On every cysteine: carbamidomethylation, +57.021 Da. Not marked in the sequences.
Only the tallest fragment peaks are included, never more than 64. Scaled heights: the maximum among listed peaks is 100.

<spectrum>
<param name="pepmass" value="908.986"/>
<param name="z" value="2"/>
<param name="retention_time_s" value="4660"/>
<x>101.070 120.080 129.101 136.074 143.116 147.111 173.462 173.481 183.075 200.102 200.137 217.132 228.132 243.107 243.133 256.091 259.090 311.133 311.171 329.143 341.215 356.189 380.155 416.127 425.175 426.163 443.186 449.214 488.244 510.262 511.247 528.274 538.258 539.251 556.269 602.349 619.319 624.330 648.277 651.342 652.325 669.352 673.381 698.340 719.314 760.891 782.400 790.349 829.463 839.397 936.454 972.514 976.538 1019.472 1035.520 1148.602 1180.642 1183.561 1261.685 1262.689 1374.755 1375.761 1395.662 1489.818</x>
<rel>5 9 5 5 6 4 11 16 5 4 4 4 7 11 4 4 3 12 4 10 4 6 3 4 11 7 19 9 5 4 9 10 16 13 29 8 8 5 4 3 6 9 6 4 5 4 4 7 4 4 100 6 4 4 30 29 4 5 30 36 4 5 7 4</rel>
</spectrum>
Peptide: EAQNIIIVPGYGLCAAK 99%
Modified residues: only the fixed ones; Formula: C81H133N21O24S; Monoisotopic mass: 1815.9553 Da; Cleavages seen: 10 of 16; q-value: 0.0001; Taxon: Labeo rohita; Measured neutral mass: 1815.957 Da; Stretches of unproven order: E1-Q3, G10-Y11, G12-L13, C14-A16
Fragment assignments:
101.07: Q immonium
129.10: y1-H2O
136.07: Y immonium
147.11: y1
183.08: b2-H2O
200.10: internal AQ
200.14: y2-H2O
228.13: internal NI
243.11: internal QN
311.13: b3-H2O
329.14: b3
341.22: internal NII
356.19: internal QNI
425.18: b4-H2O
426.16: b4-NH3
443.19: b4
449.21: y4
488.24: internal PGYGL
528.27: a5
538.26: b5-H2O
556.27: b5
619.32: y6
648.28: internal PGYGLC
651.34: b6-H2O
652.33: b6-NH3
669.35: b6
839.40: y8
936.45: y9
1035.52: y10
1148.60: y11
1261.69: y12
1262.69: y12 isotope

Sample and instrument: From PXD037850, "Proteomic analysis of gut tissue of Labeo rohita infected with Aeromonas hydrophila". Sample source (organism): Labeo rohita. Experimental condition: material: intestine tissue; treatment: vehicle (PBS injection); time: 48 hours post infection. Cleaved with trypsin. For these measurements the instrument was Orbitrap Fusion and fragmentation was done by HCD.